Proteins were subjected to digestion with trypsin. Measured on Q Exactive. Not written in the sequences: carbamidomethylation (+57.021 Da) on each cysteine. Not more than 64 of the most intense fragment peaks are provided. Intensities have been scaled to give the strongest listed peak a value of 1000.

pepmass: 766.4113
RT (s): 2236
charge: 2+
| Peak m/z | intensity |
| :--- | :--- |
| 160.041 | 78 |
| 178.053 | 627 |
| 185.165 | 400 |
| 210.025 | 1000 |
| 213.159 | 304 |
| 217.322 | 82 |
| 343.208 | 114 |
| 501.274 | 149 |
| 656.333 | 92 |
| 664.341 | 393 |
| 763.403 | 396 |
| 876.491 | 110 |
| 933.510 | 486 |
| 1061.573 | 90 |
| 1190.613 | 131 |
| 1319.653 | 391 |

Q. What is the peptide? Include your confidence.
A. IVEEQGLVYGTPAR
ID confidence: 0.99
Other candidates: none

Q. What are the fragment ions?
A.
* 185.165 = a2
* 213.159 = b2
* 343.208 = y3
* 501.274 = y5
* 656.333 = b6
* 664.341 = y6
* 763.403 = y7
* 876.491 = y8
* 933.510 = y9
* 1061.573 = y10
* 1190.613 = y11
* 1319.653 = y12

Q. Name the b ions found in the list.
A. b2 and b6.

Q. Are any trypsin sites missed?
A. None.

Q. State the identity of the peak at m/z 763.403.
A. The peak at m/z 763.403 is y7: the last 7 residues (VYGTPAR), charge 1+.